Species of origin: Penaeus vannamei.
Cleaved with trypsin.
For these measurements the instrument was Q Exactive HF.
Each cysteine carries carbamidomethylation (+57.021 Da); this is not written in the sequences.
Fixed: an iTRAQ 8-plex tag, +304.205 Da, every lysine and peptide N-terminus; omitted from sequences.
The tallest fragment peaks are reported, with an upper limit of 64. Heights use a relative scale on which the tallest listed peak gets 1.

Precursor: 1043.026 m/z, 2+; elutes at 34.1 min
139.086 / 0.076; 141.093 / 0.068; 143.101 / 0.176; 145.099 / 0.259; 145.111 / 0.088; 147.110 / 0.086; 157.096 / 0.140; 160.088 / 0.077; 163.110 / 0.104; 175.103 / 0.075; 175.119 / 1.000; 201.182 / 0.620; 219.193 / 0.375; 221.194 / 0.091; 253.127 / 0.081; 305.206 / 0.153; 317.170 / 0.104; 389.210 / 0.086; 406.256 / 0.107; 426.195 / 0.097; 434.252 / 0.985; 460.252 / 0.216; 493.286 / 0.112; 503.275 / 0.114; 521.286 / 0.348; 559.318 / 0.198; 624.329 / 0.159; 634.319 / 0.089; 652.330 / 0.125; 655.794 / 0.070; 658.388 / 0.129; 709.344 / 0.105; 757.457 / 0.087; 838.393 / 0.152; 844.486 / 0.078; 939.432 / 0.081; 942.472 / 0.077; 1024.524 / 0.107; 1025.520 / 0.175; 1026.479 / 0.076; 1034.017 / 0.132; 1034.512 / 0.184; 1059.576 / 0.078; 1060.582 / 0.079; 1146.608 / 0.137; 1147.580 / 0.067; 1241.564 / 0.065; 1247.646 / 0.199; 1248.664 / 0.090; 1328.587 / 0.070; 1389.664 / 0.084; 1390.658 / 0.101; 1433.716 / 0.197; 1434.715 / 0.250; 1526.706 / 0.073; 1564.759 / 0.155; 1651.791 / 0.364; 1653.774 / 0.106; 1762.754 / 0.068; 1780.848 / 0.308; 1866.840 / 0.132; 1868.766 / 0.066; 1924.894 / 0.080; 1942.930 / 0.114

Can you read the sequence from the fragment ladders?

Neutral mass 2084.037 Da (precursor m/z 1043.026, 2+).

y series, C-terminal residue first, counted from water plus a proton (19.018):
y1 175.119: +156.101 = R
y3 389.210: +214.091 = a mass that would fit D + V
y4 460.252: +71.042 = A
y5 559.318: +99.066 = V
y6 658.388: +99.070 = V
y7 757.457: +99.069 = V
y8 844.486: +87.029 = S
y10 1059.576: +215.090 = a mass that would fit N + T, or Q + S
y11 1146.608: +87.032 = S
y12 1247.646: +101.038 = T
y? 1433.716: +186.070 = a mass that would fit W, or A + D, or E + G
y? 1564.759: +131.043 = M
y? 1651.791: +87.032 = S
The gap from the last y ion to the whole peptide (MH+) is 433.25, which corresponds to E with the terminal +304.21

Reading from the N-terminal end, the b series starts at a proton (1.007):
b1 434.252: +433.245 = E with the terminal +304.21
b2 521.286: +87.034 = S
b3 652.330: +131.044 = M
b4 709.344: +57.014 = G
b5 838.393: +129.049 = E
b6 939.432: +101.039 = T
b7 1026.479: +87.047 = S
b9 1241.564: +215.085 = a mass that would fit N + T, or Q + S
b10 1328.587: +87.023 = S
b12 1526.706: +198.119 = a mass that would fit P + T, or V + V

The steps fix ESMGETS[215.085]SVVVA[214.091]R, where a mass stands for residues that they leave open.

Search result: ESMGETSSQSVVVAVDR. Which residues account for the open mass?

215.085 = SQ (calculated 215.091)
214.091 = VD (calculated 214.095)
Whole peptide: calculated 2084.036 Da, measured 2084.037.

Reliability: confident
Fragment assignments:
175.119 → y1
389.210 → y3
406.256 → a1
434.252 → b1
460.252 → y4
493.286 → a2
503.275 → b2-H2O
521.286 → b2
559.318 → y5
624.329 → y12++
634.319 → b3-H2O
652.330 → b3
658.388 → y6
709.344 → b4
757.457 → y7
838.393 → b5
844.486 → y8
939.432 → b6
1026.479 → b7
1034.017 → parent-H2O++
1034.512 → parent-NH3++
1059.576 → y10
1060.582 → y10 iso1
1146.608 → y11
1241.564 → b9
1247.646 → y12
1328.587 → b10
1433.716 → y14
1434.715 → y14 iso1
1526.706 → b12
1564.759 → y15
1651.791 → y16